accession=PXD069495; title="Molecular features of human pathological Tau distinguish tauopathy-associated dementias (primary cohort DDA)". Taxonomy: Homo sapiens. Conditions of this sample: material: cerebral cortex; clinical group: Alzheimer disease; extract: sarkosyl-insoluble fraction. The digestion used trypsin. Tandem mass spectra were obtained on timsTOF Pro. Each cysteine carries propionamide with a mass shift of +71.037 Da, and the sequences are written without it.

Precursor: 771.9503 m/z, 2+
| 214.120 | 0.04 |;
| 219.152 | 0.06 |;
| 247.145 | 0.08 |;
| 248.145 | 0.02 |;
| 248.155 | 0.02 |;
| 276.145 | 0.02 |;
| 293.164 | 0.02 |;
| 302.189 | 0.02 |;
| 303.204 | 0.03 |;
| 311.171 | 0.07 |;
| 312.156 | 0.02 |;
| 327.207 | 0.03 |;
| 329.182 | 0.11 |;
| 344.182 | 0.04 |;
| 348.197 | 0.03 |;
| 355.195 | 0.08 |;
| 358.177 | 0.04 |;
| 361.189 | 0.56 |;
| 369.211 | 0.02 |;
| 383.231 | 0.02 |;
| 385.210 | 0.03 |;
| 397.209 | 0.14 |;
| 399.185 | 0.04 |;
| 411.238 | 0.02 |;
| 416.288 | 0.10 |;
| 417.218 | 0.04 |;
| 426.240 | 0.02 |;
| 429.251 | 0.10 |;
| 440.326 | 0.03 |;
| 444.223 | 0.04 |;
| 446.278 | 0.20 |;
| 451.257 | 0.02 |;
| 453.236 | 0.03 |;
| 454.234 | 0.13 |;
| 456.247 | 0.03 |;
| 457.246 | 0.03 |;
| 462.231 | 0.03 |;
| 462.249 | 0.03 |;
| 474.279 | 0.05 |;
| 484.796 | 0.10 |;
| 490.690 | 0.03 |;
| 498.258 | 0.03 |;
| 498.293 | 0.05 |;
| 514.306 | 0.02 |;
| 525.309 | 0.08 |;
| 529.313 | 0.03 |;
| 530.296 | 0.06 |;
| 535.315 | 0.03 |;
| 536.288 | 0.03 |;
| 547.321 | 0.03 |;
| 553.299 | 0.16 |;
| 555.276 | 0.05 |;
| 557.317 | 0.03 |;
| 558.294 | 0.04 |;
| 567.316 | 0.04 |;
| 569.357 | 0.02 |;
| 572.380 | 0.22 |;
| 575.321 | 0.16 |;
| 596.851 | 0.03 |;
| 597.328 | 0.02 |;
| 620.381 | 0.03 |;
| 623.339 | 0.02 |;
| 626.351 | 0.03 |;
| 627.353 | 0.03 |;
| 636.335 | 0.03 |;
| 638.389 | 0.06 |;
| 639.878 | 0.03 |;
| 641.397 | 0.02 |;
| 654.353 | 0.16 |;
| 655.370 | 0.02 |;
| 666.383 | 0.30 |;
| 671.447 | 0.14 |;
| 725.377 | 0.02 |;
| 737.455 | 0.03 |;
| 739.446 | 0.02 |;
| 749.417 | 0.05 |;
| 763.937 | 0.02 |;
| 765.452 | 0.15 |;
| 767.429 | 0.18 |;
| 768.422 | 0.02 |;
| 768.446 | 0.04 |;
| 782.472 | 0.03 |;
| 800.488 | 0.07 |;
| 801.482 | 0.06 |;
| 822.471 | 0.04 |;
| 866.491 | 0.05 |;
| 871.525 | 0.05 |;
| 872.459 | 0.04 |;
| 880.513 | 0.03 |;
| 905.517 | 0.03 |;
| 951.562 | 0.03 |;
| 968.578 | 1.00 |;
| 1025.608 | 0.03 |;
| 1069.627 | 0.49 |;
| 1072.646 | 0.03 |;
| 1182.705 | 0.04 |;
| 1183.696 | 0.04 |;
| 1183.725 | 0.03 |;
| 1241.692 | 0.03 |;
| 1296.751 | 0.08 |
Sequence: FVNITPAEVGVLVGK
Assignment confidence: confident
Chemical formula: C72H119N17O20; Calculated mass: 1541.8817 Da; Cleavages seen: 10 of 14; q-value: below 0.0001; From protein: Profilin-1 (PFN1, P07737); Protein's organism: Homo sapiens; Residues whose order the peaks leave open: F1-V2, G10-V11, V13-K15
Fragment annotation:
int. VN: 214.120
a2: 219.152
b2: 247.145
y3: 303.204
int. NIT-H2O: 311.171
int. VNI: 327.207
int. NIT: 329.182
b3: 361.189
int. ITPA: 383.231
int. EVGV: 385.210
int. PAEV: 397.209
y4: 416.288
a4: 446.278
int. PAEVG: 454.234
b4-NH3: 457.246
b4: 474.279
y10++: 484.796
y11++: 535.315
int. PAEVGV: 553.299
b5-H2O: 557.317
b5-NH3: 558.294
y6: 572.380
b5: 575.321
y13-H2O++: 639.878
b6-H2O: 654.353
y7: 671.447
y8-H2O: 782.472
y8: 800.488
y9: 871.525
b8: 872.459
y10-NH3: 951.562
y10: 968.578
y11: 1069.627
y12: 1182.705
y13: 1296.751